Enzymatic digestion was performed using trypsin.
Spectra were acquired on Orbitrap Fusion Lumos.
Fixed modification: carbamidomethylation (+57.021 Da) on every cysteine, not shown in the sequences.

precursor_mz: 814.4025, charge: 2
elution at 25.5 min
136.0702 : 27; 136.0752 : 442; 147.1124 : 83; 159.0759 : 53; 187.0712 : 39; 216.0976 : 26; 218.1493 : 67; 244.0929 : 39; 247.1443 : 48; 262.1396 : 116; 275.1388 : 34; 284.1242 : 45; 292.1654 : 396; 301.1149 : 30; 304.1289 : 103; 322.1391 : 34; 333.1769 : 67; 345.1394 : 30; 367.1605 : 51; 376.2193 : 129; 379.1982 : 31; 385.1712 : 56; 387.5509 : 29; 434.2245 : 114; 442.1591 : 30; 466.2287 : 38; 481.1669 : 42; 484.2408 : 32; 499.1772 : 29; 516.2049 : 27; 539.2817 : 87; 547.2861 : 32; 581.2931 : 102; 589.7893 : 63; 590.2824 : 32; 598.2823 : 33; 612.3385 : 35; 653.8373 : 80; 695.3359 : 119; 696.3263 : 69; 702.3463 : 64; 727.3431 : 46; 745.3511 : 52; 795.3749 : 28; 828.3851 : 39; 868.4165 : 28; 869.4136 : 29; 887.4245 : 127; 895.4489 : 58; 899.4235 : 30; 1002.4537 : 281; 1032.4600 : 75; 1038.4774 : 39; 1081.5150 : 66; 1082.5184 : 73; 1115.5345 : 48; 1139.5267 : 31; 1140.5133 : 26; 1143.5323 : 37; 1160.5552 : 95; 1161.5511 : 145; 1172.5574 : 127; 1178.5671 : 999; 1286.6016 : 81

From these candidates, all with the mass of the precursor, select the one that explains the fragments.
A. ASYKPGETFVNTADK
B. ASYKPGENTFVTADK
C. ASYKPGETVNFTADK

C, sequence ASYKPGETVNFTADK. Tally of matched b and y ions: 12 for A, 12 for B and 14 for C.

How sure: 99%
Peak identities:
- 136.0752: immonium Y
- 147.1124: y1
- 159.0759: b2
- 187.0712: internal-GE
- 262.1396: y2
- 284.1242: internal-PGE
- 292.1654: internal-YK
- 304.1289: b3-H2O
- 322.1391: b3
- 333.1769: y3
- 379.1982: internal-SYK
- 385.1712: internal-PGET
- 434.2245: y4
- 484.2408: internal-PGETV
- 547.2861: b5
- 581.2931: y5
- 589.7893: y11++
- 598.2823: internal-PGETVN
- 653.8373: y12++
- 695.3359: y6
- 895.4489: y8
- 1081.5150: y10
- 1082.5184: y10 isotope
- 1160.5552: y11-H2O
- 1161.5511: y11-NH3
- 1178.5671: y11